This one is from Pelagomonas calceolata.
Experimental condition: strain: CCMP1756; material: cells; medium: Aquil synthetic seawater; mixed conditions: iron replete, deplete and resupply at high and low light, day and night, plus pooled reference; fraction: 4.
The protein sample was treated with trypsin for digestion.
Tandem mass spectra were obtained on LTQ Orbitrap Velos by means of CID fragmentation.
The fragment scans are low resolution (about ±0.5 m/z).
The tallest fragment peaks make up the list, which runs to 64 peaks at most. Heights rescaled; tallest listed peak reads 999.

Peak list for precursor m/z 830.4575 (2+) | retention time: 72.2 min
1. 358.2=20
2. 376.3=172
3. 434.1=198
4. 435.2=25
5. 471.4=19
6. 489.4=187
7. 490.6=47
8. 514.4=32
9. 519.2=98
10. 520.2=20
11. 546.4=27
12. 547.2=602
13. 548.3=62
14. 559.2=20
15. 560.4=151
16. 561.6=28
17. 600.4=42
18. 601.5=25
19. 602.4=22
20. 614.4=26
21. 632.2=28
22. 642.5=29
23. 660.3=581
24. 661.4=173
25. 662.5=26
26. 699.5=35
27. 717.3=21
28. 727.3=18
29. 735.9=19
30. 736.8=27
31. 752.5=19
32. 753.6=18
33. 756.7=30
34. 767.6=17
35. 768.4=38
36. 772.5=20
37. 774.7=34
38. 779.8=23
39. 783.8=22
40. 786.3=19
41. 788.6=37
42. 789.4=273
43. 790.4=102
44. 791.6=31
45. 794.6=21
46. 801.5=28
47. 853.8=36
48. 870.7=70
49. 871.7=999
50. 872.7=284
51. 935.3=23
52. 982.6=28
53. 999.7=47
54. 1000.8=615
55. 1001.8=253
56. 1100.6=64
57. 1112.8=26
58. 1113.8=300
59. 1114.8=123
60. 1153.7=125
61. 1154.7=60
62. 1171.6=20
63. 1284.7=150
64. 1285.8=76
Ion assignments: 376.3 is y1 +K(tmt); 489.4 is y2 +L; 560.4 is y3 +A; 661.4 is y4 +T; 774.7 is y5 +L; 871.7 is y6 +P; 1000.8 is y7 +E; 1113.8 is y8 +I; 434.1 is b3 +(ac)-M(ox)ED; 547.2 is b4 +I; 660.3 is b5 +I; 789.4 is b6 +E; 1100.6 is b9 +PLT; 1171.6 is b10 +A; 1284.7 is b11 +L; 471.4 is y2-H2O; 756.7 is y5-H2O; 982.6 is y7-H2O; 1153.7 is b10-H2O; 519.2 is a4; 632.2 is a5; 435.2 is b3 iso1; 490.6 is y2 iso1; 548.3 is b4 iso1; 561.6 is y3 iso1; 662.5 is y4 iso1; 790.4 is b6 iso1; 872.7 is y6 iso1; 1001.8 is y7 iso1; 1114.8 is y8 iso1; 1154.7 is b10-H2O iso1; 1285.8 is b11 iso1
Candidate sequences:
1) (ac)-M(ox)EDIIEPLTALK(tmt) (prob. 99%)
Monoisotopic mass: 1658.9004 Da; Explained intensity: 87%; Bonds covered: 9 of 11; Order taken from the database: M1-D3